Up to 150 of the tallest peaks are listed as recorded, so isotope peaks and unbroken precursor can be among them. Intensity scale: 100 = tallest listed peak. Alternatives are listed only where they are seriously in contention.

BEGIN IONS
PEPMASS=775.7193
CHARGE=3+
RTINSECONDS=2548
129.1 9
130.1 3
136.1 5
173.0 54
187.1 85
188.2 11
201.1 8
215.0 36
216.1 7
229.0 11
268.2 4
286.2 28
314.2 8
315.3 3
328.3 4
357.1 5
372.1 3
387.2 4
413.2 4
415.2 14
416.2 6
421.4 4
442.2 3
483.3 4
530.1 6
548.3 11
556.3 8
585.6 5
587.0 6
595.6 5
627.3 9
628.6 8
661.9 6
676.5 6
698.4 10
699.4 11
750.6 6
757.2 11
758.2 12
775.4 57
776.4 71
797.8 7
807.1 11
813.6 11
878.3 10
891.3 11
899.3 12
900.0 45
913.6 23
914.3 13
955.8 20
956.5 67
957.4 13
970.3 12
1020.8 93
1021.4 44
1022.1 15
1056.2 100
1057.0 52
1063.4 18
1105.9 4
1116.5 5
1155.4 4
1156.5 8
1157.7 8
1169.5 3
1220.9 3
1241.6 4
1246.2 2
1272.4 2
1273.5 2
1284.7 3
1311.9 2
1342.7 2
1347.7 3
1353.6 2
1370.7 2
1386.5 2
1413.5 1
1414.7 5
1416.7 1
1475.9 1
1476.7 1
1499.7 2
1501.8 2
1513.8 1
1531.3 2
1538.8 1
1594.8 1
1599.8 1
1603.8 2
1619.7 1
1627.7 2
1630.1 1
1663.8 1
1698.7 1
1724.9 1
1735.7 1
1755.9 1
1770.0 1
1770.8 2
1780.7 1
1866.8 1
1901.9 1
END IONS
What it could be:
1. TLAEINANRADAEEEAANRIPG (prob. 0.99)
Chemical formula: C95H157N31O37; Monoisotopic mass: 2324.1357 Da; Share of listed intensity explained: 48%; Bonds covered: 12 of 21; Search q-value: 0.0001; Observed mass: 2324.136 Da; Order not shown by the fragments: T1-L2, A3-E4, N6-A7, N8-R9, A10-D11, A12-E13, R19-I20, P21-G22
Fragment assignments: 173.0: y2, 442.2: y4, 556.3: y5, 627.3: y6, 314.2: y6++, 698.4: y7, 956.5: y9, 1156.5: y11, 1342.7: y13, 807.1: y15++, 899.3: y17++, 955.8: y18++, 1056.2: y20++, 215.0: b2, 415.2: b4, 1169.5: b11, 585.6: b11++, 1627.7: b15, 187.1: a2, 286.2: y3 or b3, 1020.8: y19++ or b19++, 957.4: y9 13C

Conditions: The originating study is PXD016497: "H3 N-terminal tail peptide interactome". Source species: Xenopus laevis. Experimental condition: material: egg extract; extract: biotinylated H3.3 N-terminal tail peptide pull-down, streptavidin beads. The digestion used trypsin. Acquired on Orbitrap Fusion with HCD. Fragments were measured at unit resolution, so match them within 0.5 m/z.